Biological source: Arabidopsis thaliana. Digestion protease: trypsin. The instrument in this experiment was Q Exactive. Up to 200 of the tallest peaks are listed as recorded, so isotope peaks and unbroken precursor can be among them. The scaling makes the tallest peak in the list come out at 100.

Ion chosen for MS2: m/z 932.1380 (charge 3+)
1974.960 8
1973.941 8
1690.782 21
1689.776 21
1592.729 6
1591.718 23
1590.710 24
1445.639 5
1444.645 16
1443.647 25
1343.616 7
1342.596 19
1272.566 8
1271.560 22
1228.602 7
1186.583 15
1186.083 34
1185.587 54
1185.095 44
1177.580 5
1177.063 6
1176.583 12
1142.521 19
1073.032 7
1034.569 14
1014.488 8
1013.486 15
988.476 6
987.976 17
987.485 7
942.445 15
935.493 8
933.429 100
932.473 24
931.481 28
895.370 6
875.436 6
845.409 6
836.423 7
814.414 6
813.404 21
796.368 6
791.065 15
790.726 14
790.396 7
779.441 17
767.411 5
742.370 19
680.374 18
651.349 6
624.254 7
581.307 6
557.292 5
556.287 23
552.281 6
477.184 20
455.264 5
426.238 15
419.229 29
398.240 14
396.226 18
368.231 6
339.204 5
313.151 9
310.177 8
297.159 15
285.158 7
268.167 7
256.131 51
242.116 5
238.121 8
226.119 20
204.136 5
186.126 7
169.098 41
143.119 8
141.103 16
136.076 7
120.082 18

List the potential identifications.
GLPASPGAAVGQVVFTAEEAEAWHSQGK
P(correct): 99%

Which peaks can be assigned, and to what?
1185.587 y23^2 isotope, 256.131 int. PAS, 1185.095 y23^2, 169.098 int. PA, 1186.083 y23^2 2nd isotope, 419.229 y4, 1443.647 y13, 1590.710 y14, 1591.718 y14 isotope, 556.287 y5, 1271.560 y11, 1690.782 y15 isotope, 813.404 y7, 1689.776 y15, 226.119 int. PGA, 1342.596 y12, 742.370 y6, 1142.521 y10, 396.226 int. PGAAV, 120.082 F immonium, 1444.645 y13 isotope, 141.103 int. PA-CO, 426.238 b5, 942.445 y8, 1013.486 y9, 1186.583 y23^2 3rd isotope, 297.159 int. PGAA, 398.240 a5, 1176.583 y23-NH3^2, 313.151 int. ASPG, 238.121 int. PAS-H2O, 1272.566 y11 isotope, 1974.960 y18 isotope, 1014.488 y9 isotope, 143.119 a2, 1973.941 y18, 186.126 y2-H2O, 1228.602 y24^2, 268.167 b3, 987.485 y18^2, 285.158 int. VGQ, 1592.729 y14 2nd isotope, 651.349 b8, 796.368 y7-NH3, 814.414 y7 isotope, 845.409 y15^2, 875.436 y26^3, 242.116 int. SPG, 339.204 b4, 1445.639 y13 2nd isotope, 204.136 y2, 557.292 y5 isotope